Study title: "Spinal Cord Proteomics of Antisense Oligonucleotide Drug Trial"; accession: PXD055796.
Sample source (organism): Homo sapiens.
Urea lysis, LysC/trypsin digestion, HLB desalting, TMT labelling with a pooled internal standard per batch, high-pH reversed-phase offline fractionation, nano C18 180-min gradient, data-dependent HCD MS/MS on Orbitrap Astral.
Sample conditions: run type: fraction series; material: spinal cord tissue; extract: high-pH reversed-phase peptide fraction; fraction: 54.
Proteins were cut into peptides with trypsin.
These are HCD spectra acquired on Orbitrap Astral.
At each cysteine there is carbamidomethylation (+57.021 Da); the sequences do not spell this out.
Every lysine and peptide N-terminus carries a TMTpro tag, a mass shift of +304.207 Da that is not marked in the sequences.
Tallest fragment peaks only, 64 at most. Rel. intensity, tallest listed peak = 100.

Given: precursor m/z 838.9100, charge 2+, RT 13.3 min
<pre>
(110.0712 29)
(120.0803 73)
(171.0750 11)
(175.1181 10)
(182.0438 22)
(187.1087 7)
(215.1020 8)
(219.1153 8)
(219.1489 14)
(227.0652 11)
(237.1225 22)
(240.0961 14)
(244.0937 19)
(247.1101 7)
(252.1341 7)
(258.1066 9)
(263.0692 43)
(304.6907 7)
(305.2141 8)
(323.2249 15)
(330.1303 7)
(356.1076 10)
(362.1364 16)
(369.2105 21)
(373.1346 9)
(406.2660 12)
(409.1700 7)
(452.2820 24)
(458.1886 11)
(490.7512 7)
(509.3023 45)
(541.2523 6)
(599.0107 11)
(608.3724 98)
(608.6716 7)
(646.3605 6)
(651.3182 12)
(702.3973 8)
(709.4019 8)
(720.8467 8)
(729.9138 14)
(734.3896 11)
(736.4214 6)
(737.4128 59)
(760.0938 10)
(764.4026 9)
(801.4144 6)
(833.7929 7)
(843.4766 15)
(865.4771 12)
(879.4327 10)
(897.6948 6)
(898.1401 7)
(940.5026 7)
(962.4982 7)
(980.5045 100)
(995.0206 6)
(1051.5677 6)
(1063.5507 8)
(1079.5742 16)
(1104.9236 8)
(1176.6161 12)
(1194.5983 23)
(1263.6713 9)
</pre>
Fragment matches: 237.1225 [y2]; 452.2820 [b1]; 509.3023 [b2]; 608.3724 [b3]; 737.4128 [b4]; 865.4771 [b5]; 980.5045 [b6]; 1079.5742 [b7]; 1194.5983 [b8]; 962.4982 [b6-H2O]; 1051.5677 [a7]; 187.1087 [int(DV-CO)]; 215.1020 [int(DV)]; 219.1153 [int(M(+15.99)V-CO)]; 240.0961 [int(EQ-H2O)]; 244.0937 [int(QD)]; 247.1101 [int(M(+15.99)V)]; 258.1066 [int(EQ)]; 263.0692 [int(DM(+15.99))]; 330.1303 [int(DVD)]; 362.1364 [int(VDM(+15.99))]; 373.1346 [int(EQD)]; 458.1886 [int(QDVD)]; 120.0803 [immonium F]; 305.2141 [tag ion]
Putative peptide: FGVEQDVDM(+15.99)VFA
ID confidence: near certain, 99%
Mass error: -2.0 ppm
Protein: Pyruvate kinase PKM (PKM, P14618)
Protein positions: 231-242
Protein's organism: Homo sapiens
Order not shown by the fragments: M9-V10, F11-A12